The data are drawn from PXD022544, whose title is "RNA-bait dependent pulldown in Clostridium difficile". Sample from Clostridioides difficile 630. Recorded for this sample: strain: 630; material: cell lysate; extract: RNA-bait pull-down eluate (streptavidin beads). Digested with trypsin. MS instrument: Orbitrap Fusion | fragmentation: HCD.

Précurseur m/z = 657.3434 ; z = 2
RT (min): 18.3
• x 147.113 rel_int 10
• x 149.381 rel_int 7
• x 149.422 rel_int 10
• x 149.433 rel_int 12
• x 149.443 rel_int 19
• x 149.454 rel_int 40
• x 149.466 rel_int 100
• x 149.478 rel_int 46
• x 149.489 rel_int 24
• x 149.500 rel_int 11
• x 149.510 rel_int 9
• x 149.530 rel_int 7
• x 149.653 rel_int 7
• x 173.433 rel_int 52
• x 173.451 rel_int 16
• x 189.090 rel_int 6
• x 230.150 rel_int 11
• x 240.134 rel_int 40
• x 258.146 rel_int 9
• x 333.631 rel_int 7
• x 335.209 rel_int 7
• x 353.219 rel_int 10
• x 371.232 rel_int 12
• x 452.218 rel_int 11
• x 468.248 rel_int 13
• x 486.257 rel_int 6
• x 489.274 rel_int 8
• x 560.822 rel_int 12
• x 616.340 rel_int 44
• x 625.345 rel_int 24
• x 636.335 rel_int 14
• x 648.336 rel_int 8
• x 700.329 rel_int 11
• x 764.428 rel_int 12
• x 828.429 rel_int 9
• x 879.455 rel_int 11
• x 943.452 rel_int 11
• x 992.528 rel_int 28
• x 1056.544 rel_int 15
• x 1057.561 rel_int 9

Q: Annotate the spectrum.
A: {"147.113": "y1 +K", "452.218": "y4 +SAM[+15.9949]", "700.329": "y6 +FT", "828.429": "y7 +K", "943.452": "y8 +D", "1056.544": "y9 +L", "258.146": "b2 +EK", "371.232": "b3 +L", "486.257": "b4 +D", "636.335": "y6-64", "764.428": "y7-64", "879.455": "y8-64", "240.134": "b2-18", "353.219": "b3-18", "468.248": "b4-18", "230.150": "a2", "625.345": "parent-64^2", "648.336": "parent-18^2"}

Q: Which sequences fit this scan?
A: EKLDKFTSAM[+15.9949]K
Confidence: 0.99

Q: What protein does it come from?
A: Aldehyde-alcohol dehydrogenase (adhE1, Q184F6), residues 383 to 393.

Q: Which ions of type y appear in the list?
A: y1, y4, y6, y7, y8 and y9.

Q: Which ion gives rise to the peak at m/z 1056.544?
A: That peak, m/z 1056.544, is y9: the last 9 residues (LDKFTSAMK), charge 1+.

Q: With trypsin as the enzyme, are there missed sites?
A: It contains 2, located after K2 and K5.